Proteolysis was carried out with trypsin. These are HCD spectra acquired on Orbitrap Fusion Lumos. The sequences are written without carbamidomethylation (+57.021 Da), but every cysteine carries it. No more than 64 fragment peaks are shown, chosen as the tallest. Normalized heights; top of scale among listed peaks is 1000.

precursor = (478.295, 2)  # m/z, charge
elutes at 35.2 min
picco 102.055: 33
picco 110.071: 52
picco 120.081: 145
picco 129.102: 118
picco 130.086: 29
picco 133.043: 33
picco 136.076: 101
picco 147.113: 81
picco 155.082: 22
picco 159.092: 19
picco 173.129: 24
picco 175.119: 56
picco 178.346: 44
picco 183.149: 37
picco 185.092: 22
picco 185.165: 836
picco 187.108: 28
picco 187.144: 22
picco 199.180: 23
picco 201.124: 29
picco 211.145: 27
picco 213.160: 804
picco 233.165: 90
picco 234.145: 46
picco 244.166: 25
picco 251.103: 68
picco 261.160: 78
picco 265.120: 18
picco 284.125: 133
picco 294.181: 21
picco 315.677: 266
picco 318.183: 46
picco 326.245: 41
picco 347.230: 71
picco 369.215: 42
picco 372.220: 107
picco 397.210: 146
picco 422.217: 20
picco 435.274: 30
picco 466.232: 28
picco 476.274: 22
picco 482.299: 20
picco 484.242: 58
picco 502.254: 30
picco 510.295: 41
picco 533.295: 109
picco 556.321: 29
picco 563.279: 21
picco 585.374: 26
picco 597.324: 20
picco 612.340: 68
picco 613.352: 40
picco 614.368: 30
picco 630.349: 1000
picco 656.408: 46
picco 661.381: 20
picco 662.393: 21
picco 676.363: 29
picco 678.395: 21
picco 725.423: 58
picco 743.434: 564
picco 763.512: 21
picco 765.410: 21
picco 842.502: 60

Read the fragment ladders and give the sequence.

The precursor, m/z 478.295 with charge state 2+, has neutral mass 954.575 Da.

y series, read from the C-terminus, beginning at water plus a proton (19.018):
y1 147.113: +128.095 = K
y2 234.145: +87.032 = S
y3 347.230: +113.085 = L/I
y4 476.274: +129.044 = E
y5 533.295: +57.021 = G
y6 630.349: +97.054 = P
y7 743.434: +113.085 = L/I
y8 842.502: +99.068 = V
Step from the last y ion to MH+: 113.08 = L/I

Reading the b ions from the N-terminus, with a proton (1.007) as the start:
b2 213.160: +212.153 = maybe L/I + V; order not shown
b3 326.245: +113.085 = L/I

matched_peptide = LVLPGELSK; calculated_mass = 954.575 Da. Caveat: nothing in these steps tells L from I.

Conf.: near certain
Peak identities:
  630.349 y6+
  185.165 a2+
  213.160 b2+
  743.434 y7+
  315.677 y6++
  397.210 internal LPGE
  284.125 internal PGE
  129.102 y1-H2O+
  533.295 y5+
  372.220 y7++
  147.113 y1+
  347.230 y3+
  612.340 y6-H2O+
  842.502 y8+
  725.423 y7-H2O+
  484.242 internal PGELS
  234.145 y2+
  326.245 b3+
  183.149 internal LP-CO
  102.055 imm(E)
  201.124 internal LS
  130.086 y1-NH3+
  211.145 internal LP
  173.129 internal LS-CO
  155.082 internal PG
  476.274 y4+